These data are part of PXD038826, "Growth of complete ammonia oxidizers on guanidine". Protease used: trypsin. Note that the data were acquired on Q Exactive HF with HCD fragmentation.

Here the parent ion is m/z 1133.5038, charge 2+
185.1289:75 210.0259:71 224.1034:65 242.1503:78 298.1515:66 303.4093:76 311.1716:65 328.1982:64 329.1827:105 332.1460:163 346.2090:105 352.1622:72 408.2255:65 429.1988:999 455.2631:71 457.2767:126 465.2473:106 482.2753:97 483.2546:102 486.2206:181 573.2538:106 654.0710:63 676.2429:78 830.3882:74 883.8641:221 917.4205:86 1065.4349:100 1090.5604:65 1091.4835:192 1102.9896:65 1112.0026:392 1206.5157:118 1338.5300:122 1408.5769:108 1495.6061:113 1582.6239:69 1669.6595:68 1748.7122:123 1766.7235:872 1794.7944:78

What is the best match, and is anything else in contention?
- LAGSK[+43.0058]PSSSSDDSSSKESGPPSE (90%)

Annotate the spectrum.
429.1988 [y4]; 1766.7235 [y18]; 883.8641 [y18^2+]; 1091.4835 [y11]; 486.2206 [y5]; 332.1460 [y3]; 1748.7122 [y18-H2O]; 1206.5157 [y12]; 1495.6061 [y15]; 1408.5769 [y14]; 573.2538 [y6]; 329.1827 [b4]; 483.2546 [b5-NH3]; 482.2753 [b5-H2O]; 917.4205 [y9]; 242.1503 [b3]; 185.1289 [b2]; 830.3882 [y8]; 1669.6595 [y17]; 311.1716 [b4-H2O]

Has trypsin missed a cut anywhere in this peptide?
The count is 1, after K16.

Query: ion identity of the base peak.
The m/z 429.1988 peak is y4, meaning the last 4 residues (PPSE), charge 1+.

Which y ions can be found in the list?
y3, y4, y5, y6, y8, y9, y11, y12, y14, y15, y17 and y18.

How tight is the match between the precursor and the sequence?
Calculated m/z 1133.5013 implies an error of +2.2 ppm.